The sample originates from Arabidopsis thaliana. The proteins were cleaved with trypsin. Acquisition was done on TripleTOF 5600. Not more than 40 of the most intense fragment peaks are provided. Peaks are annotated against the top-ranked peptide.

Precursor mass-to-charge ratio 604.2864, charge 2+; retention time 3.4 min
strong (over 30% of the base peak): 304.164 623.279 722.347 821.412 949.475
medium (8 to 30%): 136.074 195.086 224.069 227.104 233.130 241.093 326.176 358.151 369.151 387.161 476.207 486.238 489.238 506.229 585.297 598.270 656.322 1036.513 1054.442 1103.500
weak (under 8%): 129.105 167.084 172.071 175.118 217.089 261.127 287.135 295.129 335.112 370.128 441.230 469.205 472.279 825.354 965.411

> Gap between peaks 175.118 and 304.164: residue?
Between the peaks lies a gap of 129.046, matching glutamate (E), for which the residue mass is 129.043.

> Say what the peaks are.
175.118 is y1 +R, 304.164 is y2 +E, 476.207 is y4 +GD, 623.279 is y5 +F, 722.347 is y6 +V, 821.412 is y7 +V, 949.475 is y8 +Q, 1036.513 is y9 +S, 172.071 is b2 +NG, 387.161 is b4 +SQ, 486.238 is b5 +V, 585.297 is b6 +V, 287.135 is y2-NH3, 241.093 is b3-H2O, 369.151 is b4-H2O, 469.205 is b5-NH3

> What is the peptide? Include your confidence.
NGSQVVFGDER (confident)

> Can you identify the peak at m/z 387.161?
It is b4 at m/z 387.161: the first 4 residues (NGSQ), charge 1+.

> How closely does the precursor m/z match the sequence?
That is an error of -3.9 ppm, since the calculated m/z is 604.2887.